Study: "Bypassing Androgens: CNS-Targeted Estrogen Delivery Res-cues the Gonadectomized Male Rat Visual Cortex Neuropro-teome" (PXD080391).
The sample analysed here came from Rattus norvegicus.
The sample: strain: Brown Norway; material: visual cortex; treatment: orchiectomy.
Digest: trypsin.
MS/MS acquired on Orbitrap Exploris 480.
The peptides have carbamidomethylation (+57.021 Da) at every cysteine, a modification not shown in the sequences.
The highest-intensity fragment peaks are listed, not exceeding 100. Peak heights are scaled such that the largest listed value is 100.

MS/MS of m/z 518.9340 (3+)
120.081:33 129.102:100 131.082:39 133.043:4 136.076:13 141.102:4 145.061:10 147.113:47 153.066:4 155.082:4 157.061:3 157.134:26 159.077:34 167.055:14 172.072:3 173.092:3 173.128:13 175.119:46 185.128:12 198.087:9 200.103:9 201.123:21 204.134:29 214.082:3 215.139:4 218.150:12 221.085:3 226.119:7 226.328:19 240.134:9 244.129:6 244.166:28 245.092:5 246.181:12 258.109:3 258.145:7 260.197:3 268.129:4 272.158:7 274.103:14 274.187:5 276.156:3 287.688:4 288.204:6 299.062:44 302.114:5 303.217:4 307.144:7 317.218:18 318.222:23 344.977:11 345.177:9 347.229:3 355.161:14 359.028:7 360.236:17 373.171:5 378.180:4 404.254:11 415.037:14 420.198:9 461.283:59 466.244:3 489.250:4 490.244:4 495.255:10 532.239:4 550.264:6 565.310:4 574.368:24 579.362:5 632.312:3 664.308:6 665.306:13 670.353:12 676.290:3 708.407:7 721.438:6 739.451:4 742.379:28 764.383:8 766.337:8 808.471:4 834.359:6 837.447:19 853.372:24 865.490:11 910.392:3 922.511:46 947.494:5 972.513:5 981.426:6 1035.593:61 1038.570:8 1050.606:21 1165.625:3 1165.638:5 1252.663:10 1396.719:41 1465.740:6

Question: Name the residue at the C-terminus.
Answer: That is arginine (R).

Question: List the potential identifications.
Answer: ASGSSDKGGSFLTGKR
Estimated probability: 0.99

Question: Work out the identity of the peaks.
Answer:
  120.08 imm(F)
  131.08 a2
  159.08 b2
  175.12 y1
  198.09 b3-H2O
  287.69 y5++
  303.22 y2
  360.24 y3
  461.28 y4
  466.24 y14+++
  495.26 y15+++
  574.37 y5
  670.35 y13++
  721.44 y6
  742.38 y15++
  808.47 y7
  834.36 b10
  865.49 y8
  922.51 y9
  981.43 b11
  1050.61 y10
  1165.64 y11
  1252.66 y12
  1396.72 y14
  1465.74 y15-H2O
Another precursor seems to contribute: ALSTDATCAK, charge 2, m/z 519.25; its peaks: y1 147.11, b2 185.13, y2 218.15, y3 378.18, y5 550.26, y7 766.34, y8 853.37